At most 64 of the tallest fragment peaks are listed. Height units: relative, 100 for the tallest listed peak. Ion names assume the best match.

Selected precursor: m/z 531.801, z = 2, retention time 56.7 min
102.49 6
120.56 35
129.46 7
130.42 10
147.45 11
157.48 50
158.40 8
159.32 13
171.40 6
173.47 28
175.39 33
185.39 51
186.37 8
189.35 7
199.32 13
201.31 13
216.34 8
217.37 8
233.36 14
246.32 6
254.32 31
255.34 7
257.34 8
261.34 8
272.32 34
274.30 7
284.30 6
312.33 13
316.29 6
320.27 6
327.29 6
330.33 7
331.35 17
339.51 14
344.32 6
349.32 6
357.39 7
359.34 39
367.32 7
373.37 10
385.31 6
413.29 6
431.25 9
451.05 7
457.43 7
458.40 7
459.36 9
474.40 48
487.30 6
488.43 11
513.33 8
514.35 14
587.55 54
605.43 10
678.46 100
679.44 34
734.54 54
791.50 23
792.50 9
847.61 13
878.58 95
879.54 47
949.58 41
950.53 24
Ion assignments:
175.39 y1 +R
246.32 y2 +A
359.34 y3 +L
474.40 y4 +D
678.46 y6 +FG
791.50 y7 +L
878.58 y8 +S
949.58 y9 +A
185.39 b2 +IA
272.32 b3 +S
385.31 b4 +L
457.43 y4-NH3
513.33 y5-H2O
257.34 y5-H2O++
254.32 b3-H2O
367.32 b4-H2O
357.39 a4
514.35 b5-H2O or y5-NH3
679.44 y6 iso1
792.50 y7 iso1
879.54 y8 iso1
950.53 y9 iso1
Top hit: IASLFGDLAR
Confidence in the match: 0.99
PTMs: none
Bonds covered: 8 of 9
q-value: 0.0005
From protein: Uncharacterized protein (Tb10.70.3940, Q38BP8)
Protein positions: 489-498
Precursor neutral mass: 1061.587 Da

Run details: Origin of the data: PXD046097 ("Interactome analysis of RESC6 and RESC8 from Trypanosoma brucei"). Origin (species): Trypanosoma brucei. Sample conditions: strain: procyclic form 29-13; material: mitochondrial extract; extract: streptavidin pulldown of biotinylated proteins; genotype: RESC6-TurboID, RESC14 RNAi. Protein digestion was performed with trypsin. The instrument in this experiment was Orbitrap Fusion Lumos; ions were fragmented by HCD. Fragment masses are of low resolution, good to about 0.5 m/z.